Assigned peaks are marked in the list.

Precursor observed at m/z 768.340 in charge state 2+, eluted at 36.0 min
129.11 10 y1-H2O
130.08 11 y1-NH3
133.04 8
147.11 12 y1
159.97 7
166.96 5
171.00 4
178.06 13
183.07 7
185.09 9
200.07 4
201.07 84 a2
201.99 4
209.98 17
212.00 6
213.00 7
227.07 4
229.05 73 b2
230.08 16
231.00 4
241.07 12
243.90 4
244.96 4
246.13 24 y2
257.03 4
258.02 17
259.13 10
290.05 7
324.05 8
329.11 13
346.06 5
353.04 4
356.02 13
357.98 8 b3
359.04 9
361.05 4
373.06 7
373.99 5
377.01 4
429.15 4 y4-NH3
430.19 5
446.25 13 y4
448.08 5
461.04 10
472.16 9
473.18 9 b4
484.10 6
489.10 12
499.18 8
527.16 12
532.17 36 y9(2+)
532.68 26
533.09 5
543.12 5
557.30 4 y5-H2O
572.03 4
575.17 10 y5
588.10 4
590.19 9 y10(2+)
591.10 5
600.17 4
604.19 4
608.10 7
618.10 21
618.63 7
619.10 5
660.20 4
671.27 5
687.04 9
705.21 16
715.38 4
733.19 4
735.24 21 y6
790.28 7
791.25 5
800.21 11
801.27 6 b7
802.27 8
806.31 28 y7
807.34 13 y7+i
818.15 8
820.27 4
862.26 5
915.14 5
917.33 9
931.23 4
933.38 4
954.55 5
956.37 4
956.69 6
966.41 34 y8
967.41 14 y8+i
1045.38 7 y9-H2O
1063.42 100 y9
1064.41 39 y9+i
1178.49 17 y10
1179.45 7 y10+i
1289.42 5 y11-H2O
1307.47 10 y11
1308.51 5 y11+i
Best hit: VEEDPC[+57.0215]AC[+57.0215]ESIVK (confidence 50%) / VEEDPC[+57.0215]AC[+57.0215]ESLVK (confidence 50%)
These differ only by I and L, which have the same mass.
Measured neutral mass: 1534.665 Da

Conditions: The protease here was trypsin. Ion dissociation was performed by HCD. Expect fragment mass errors of up to 0.5 m/z.